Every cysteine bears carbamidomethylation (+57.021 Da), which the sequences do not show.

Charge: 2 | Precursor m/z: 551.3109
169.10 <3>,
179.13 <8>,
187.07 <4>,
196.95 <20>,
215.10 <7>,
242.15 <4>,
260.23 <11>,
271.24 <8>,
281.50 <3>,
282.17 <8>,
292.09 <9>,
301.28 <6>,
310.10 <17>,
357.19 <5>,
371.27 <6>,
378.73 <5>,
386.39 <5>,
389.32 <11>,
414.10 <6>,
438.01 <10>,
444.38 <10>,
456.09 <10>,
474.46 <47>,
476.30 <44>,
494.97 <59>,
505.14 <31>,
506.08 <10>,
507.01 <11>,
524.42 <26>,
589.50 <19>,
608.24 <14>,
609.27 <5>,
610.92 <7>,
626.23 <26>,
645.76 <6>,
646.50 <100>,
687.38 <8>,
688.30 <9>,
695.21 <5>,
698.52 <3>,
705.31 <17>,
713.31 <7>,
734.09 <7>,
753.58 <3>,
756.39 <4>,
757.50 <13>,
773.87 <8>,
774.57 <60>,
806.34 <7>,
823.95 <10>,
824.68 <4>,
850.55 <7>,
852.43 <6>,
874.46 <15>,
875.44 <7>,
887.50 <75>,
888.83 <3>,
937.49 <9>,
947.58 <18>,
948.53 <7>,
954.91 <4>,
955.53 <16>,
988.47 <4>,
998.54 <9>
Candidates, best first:
1) (+42.01)-ATLQGLSELK, 0.60
2) something else, 0.40
Neutral mass: 1100.607 Da
Identified fragments:
* 260.23 = y2 +LK
* 389.32 = y3 +E
* 476.30 = y4 +S
* 589.50 = y5 +L
* 646.50 = y6 +G
* 774.57 = y7 +Q
* 887.50 = y8 +L
* 444.38 = y8^2
* 988.47 = y9 +T
* 494.97 = y9^2
* 215.10 = b2 +(+42.01)-AT
* 456.09 = b4 +LQ
* 626.23 = b6 +GL
* 713.31 = b7 +S
* 955.53 = b9 +EL
* 242.15 = y2-18
* 371.27 = y3-18
* 756.39 = y7-18
* 757.50 = y7-17
* 196.95 = b2-18
* 310.10 = b3-18
* 608.24 = b6-18
* 937.49 = b9-18
* 187.07 = a2

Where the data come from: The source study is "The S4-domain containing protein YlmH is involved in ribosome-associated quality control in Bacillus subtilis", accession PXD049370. The sample was taken from Bacillus subtilis subsp. subtilis str. 168. Recorded for this sample: strain: 168; material: cells; medium: LB; extract: anti-FLAG affinity pull-down, in-gel tryptic digest. Protease for the digest: trypsin. Tandem mass spectra were obtained on Q Exactive Plus. Fragment masses are of low resolution, good to about 0.5 m/z.